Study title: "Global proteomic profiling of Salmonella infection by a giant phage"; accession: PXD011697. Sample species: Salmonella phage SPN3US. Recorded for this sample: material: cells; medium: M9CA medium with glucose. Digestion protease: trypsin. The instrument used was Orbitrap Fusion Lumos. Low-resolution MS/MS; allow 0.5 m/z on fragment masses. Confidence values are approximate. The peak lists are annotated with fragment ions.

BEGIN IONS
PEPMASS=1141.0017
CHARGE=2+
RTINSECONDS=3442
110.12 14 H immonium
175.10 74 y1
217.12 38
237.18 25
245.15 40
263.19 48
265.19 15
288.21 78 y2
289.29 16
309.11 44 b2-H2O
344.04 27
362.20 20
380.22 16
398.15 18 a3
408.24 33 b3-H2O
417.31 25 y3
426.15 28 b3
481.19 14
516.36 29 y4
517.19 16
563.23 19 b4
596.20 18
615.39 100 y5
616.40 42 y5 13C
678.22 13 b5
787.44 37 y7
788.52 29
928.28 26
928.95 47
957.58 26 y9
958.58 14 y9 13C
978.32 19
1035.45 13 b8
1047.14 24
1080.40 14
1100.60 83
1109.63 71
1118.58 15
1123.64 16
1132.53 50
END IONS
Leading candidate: (+42.01)-M(+15.99)HVHDENNEC(+57.02)GIGDVVEIR (0.30); or another sequence or form (0.70)